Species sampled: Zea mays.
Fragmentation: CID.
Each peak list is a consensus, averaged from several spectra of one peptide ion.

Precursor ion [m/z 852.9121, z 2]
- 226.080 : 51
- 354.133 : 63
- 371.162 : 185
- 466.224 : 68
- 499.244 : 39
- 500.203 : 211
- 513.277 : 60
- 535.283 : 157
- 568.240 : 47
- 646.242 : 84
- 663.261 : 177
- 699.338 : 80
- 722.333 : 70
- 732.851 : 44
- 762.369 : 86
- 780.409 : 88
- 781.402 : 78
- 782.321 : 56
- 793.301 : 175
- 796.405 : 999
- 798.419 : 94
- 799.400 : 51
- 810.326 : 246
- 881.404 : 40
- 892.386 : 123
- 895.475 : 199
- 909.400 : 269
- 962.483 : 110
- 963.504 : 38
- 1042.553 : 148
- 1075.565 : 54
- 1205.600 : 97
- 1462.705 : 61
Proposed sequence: NQQEYFVPWHLPF, almost certain, 99%
Molecular formula: C84H109N19O20
Annotation:
- 226.080 : 51 [b2-17]
- 354.133 : 63 [b3-17]
- 371.162 : 185 [b3]
- 466.224 : 68 [unassigned]
- 499.244 : 39 [unassigned]
- 500.203 : 211 [b4]
- 513.277 : 60 [y4]
- 535.283 : 157 [unassigned]
- 568.240 : 47 [internal QEYF]
- 646.242 : 84 [b5-17]
- 663.261 : 177 [b5]
- 699.338 : 80 [unassigned]
- 722.333 : 70 [unassigned]
- 732.851 : 44 [unassigned]
- 762.369 : 86 [unassigned]
- 780.409 : 88 [unassigned]
- 781.402 : 78 [unassigned]
- 782.321 : 56 [unassigned]
- 793.301 : 175 [b6-17]
- 796.405 : 999 [y6]
- 798.419 : 94 [unassigned]
- 799.400 : 51 [unassigned]
- 810.326 : 246 [b6]
- 881.404 : 40 [a7]
- 892.386 : 123 [b7-17]
- 895.475 : 199 [y7]
- 909.400 : 269 [b7]
- 962.483 : 110 [unassigned]
- 963.504 : 38 [unassigned]
- 1042.553 : 148 [y8]
- 1075.565 : 54 [unassigned]
- 1205.600 : 97 [y9]
- 1462.705 : 61 [y11]